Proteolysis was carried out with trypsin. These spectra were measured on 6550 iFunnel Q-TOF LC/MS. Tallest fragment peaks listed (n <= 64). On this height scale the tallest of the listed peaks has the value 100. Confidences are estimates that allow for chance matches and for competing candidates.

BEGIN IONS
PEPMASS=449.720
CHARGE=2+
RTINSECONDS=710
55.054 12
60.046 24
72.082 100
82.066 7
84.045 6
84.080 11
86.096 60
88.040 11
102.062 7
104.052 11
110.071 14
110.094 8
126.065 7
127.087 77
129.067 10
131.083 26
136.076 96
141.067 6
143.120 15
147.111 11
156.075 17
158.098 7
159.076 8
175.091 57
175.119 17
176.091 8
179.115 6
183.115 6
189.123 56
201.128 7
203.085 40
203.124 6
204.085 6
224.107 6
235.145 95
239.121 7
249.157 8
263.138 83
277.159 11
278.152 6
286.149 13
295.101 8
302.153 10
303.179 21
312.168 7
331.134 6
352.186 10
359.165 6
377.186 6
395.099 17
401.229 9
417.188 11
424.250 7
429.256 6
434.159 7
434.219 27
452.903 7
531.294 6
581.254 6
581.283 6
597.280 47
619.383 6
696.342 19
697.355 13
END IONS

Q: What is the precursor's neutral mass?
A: 897.425 Da, where the mass equals 2 times (m/z − 1.00728).

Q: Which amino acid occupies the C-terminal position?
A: R, arginine.

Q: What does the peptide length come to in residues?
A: It has 8 residues.

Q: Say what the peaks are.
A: 175.12 [y1], 303.18 [y3], 434.22 [y4], 597.28 [y5], 203.09 [b2], 302.15 [b3], 286.15 [y3-NH3], 417.19 [y4-NH3], 175.09 [a2], 72.08 [imm. V], 104.05 [imm. M], 136.08 [imm. Y]

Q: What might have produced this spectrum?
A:
1) AMVYMGAR (strong, 90%)

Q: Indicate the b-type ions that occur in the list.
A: b2 and b3.

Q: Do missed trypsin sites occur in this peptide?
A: No.

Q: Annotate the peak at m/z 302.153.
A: At m/z 302.153 the ion is b3, which denotes the first 3 residues (AMV), charge 1+.

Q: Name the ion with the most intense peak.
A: The ion imm. V accounts for m/z 72.082: the immonium ion of valine.